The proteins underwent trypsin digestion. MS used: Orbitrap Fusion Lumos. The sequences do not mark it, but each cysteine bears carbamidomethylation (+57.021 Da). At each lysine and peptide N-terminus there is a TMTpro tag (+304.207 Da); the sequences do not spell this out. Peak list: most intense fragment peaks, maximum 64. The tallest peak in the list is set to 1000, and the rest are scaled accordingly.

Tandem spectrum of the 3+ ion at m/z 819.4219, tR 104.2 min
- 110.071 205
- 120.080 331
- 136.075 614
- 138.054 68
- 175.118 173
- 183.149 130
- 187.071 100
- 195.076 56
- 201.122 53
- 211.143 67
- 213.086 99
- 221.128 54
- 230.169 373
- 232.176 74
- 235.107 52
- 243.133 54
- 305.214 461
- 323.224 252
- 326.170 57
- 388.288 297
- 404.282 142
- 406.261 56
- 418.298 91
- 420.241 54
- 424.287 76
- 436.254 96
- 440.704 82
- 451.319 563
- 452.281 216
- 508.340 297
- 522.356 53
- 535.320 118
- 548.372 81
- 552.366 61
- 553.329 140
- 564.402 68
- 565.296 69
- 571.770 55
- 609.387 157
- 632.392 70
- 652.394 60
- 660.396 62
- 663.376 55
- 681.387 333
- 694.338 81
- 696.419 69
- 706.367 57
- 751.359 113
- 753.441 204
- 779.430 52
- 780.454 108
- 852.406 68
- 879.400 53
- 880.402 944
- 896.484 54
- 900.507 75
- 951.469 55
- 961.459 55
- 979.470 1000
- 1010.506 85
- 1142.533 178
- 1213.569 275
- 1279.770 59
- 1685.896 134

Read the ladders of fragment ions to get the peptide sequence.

The precursor m/z of 819.4219 at charge 3+ translates to a neutral mass of 2455.244 Da.

y-ion ladder, read starting at the C-terminus, from H2O plus a proton (19.018):
y1 451.319: +432.301 = K(+304.21)
y2 508.340: +57.021 = G
y3 609.387: +101.047 = T
y4 696.419: +87.032 = S
y5 753.441: +57.022 = G
y6 900.507: +147.066 = F
From: last y ion; to: whole peptide (MH+); difference: 1555.74 = a gap that this step does not resolve

Take a proton (1.007) as the start and read the b series from the N-terminus:
b1 436.254: +435.247 = M with the terminal +304.21
b2 565.296: +129.042 = E
b3 694.338: +129.042 = E
b4 751.359: +57.021 = G
b5 880.402: +129.043 = E
b6 979.470: +99.068 = V
b7 1142.533: +163.063 = Y
b8 1213.569: +71.036 = A

Between the cleavages of b 1213.569 and y 900.507, by the precursor mass: 343.18 = a gap that this step does not resolve

From these steps alone: MEEGEVYA<343.18>FGSTGK.

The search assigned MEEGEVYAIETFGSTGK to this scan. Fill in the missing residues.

343.18: IET, 343.174 by calculation
Whole peptide: calculated 2455.244 Da, measured 2455.244.

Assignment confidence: confident
Labelled peaks: 979.470 is b6 | 880.402 is b5 | 136.075 is imm Y | 451.319 is y1 | 305.214 is intact tag | 120.080 is imm F | 508.340 is y2 | 1213.569 is b8 | 753.441 is y5 | 1142.533 is b7 | 609.387 is y3 | 751.359 is b4 | 187.071 is internal EG | 436.254 is b1 | 694.338 is b3 | 900.507 is y6 | 565.296 is b2 | 696.419 is y4 | 852.406 is a5 | 951.469 is a6 | 961.459 is b6-H2O | 243.133 is internal IE | 235.107 is internal YA